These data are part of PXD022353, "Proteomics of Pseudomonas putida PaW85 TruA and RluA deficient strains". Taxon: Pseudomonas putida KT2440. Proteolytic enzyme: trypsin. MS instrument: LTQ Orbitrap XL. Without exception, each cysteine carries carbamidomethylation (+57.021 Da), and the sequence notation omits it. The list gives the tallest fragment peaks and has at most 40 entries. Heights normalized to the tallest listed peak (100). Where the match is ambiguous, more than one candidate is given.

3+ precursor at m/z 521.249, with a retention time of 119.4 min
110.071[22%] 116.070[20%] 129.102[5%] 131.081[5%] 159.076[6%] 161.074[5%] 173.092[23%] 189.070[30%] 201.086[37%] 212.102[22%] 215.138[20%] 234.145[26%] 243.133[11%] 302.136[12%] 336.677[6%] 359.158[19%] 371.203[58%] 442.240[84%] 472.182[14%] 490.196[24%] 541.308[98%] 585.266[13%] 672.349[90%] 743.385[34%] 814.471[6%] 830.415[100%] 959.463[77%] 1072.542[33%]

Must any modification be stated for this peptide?
Nope.

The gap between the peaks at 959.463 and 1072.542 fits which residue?
The distance between the peaks is 113.079, which fits the residue mass of leucine or isoleucine (L/I), 113.084.

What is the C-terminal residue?
Lysine, symbol K.

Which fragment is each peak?
y2 234.15, y3 371.20, y4 442.24, y5 541.31, y6 672.35, y6²⁺ 336.68, y7 743.39, y8 830.42, y9 959.46, y10 1072.54, b2 189.07, b5 490.20, y1-H2O 129.10, b5-H2O 472.18, b6-H2O 585.27, a2 161.07, GT-CO internal 131.08, GT internal 159.08, TA internal 173.09, AE internal 201.09, EI-CO internal 215.14, EI internal 243.13, TAE internal 302.14, GTAE internal 359.16, immonium H 110.07

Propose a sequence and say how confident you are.
MGTAEIESAMVAHSK
Reliability: 99%
Other candidates: none

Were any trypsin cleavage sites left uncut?
None were missed.

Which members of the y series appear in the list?
y2, y3, y4, y5, y6, y7, y8, y9 and y10.

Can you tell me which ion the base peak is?
The signal at m/z 830.415 corresponds to y8, namely the last 8 residues (SAMVAHSK), charge 1+.

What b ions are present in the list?
b2 and b5.